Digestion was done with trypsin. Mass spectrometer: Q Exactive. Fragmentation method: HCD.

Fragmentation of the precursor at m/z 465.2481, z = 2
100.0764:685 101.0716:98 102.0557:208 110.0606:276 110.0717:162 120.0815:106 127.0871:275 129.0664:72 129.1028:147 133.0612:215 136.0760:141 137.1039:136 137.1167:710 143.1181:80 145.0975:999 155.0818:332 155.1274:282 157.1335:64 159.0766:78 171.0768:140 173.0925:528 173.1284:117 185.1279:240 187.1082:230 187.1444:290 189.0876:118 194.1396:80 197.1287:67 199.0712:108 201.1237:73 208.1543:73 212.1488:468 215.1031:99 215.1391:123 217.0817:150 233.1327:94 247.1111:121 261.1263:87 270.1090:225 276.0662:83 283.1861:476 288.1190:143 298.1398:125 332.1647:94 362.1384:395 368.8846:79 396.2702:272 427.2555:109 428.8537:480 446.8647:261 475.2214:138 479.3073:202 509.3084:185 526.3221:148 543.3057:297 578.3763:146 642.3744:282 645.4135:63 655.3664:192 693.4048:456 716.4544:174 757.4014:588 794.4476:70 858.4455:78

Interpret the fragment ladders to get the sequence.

Precursor m/z 465.2481 at 2+ works out to 928.482 Da neutral mass.

Reading the y ions from the C-terminus, with water plus a proton (19.018) as the start:
y1 155.1274: +136.1096 = K(+8.01)
y2 212.1488: +57.0214 = G
y3 283.1861: +71.0373 = A
y4 396.2702: +113.0841 = L/I
y5 543.3057: +147.0355 = M(+15.99)
y6 642.3744: +99.0687 = V
y7 757.4014: +115.0270 = D
y8 858.4455: +101.0441 = T
Spacing between the final y ion and MH+: 71.04 = A

Here is the b series, read from the N-terminus and starting from a proton (1.007):
b2 173.0925: +172.0852 = possibly A + T
b3 288.1190: +115.0265 = D

The matched peptide reads ATDVM(+15.99)IAGK(+8.01) and has a calculated mass of 928.478 Da. The masses do not tell L from I, so that choice is not read from the ladders.

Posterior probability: 0.99
Matched peaks:
137.1167  y1-18
145.0975  a2
155.0818  b2-18
155.1274  y1
173.0925  b2
194.1396  y2-18
212.1488  y2
270.1090  b3-18
283.1861  y3
288.1190  b3
332.1647  internal M(+15.99)IA
362.1384  internal DVM(+15.99)
396.2702  y4
475.2214  internal DVM(+15.99)I
479.3073  y5-64
543.3057  y5
578.3763  y6-64
642.3744  y6
693.4048  y7-64
757.4014  y7
794.4476  y8-64
858.4455  y8